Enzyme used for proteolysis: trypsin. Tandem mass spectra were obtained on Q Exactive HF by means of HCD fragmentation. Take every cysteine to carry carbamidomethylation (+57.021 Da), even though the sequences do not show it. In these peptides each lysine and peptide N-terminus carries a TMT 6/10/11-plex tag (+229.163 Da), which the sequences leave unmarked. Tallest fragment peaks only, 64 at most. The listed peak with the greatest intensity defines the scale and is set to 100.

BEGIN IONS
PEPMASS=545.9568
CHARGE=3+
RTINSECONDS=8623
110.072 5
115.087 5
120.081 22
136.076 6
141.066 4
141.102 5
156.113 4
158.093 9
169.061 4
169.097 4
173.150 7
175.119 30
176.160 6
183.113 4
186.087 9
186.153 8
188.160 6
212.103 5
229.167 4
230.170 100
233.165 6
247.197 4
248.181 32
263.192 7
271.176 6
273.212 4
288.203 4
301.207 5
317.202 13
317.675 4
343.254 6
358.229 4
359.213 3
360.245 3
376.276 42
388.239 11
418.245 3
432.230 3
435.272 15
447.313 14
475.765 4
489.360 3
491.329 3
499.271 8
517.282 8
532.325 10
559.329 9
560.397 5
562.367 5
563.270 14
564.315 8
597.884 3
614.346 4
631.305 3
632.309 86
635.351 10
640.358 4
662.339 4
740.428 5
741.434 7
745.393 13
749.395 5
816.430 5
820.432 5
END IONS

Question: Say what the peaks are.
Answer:
y1 175.119
y2 288.203
y3 435.272
y4 564.315
y5 635.351
y6 749.395
y7 820.432
b1 317.202
b2 388.239
b3 517.282
b4 632.309
b5 745.393
b6 816.430
y1-NH3 158.093
y2-NH3 271.176
y3-NH3 418.245
b3-H2O 499.271
a2 360.245
imm F 120.081
intact tag 230.170

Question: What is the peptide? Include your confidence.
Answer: SAEDLAANAEFIR (confidence 0.99)